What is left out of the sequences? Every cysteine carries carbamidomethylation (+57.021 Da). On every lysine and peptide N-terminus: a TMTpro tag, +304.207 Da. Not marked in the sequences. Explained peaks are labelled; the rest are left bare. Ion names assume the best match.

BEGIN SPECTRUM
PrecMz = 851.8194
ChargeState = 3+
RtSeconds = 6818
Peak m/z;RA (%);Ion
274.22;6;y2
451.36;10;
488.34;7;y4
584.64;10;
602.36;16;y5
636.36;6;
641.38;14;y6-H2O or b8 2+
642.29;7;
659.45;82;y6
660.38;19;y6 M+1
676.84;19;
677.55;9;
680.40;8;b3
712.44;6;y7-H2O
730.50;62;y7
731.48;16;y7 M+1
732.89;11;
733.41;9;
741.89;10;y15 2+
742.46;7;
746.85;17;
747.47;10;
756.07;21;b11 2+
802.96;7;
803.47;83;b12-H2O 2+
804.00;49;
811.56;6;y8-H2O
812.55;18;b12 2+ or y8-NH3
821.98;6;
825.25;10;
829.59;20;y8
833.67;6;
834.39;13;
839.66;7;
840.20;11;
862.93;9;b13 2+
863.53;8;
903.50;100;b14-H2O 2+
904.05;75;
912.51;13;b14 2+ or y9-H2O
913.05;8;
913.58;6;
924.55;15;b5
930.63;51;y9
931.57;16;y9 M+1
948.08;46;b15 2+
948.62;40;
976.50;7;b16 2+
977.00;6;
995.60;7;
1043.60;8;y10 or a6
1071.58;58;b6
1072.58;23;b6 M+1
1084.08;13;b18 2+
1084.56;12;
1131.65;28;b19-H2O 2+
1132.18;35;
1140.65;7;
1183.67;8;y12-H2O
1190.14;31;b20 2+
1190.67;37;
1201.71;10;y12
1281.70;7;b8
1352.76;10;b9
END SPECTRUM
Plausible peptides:
* FLDPFFPLAGTITVAGNTLVR, very strong, 99%
Error: +1.4 ppm
Bonds covered: 15 of 20
Order not fixed by the main ion series: F1-D3, P4-F5, P7-L8, G10-T11

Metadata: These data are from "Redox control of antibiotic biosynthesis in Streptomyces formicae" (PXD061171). The specimen is from Streptomyces formicae. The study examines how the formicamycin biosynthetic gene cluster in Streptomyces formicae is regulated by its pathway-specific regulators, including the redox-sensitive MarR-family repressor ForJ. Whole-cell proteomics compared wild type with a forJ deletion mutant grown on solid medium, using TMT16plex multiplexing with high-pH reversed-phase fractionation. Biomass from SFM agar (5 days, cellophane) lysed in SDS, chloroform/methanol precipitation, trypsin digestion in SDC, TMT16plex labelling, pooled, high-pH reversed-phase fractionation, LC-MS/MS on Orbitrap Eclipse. Experimental condition: material: whole-cell biomass; medium: SFM agar; time: 5 days growth. The peptides result from digestion with trypsin. Instrument: Orbitrap Eclipse (fragmentation by CID). Expect fragment mass errors of up to 0.5 m/z.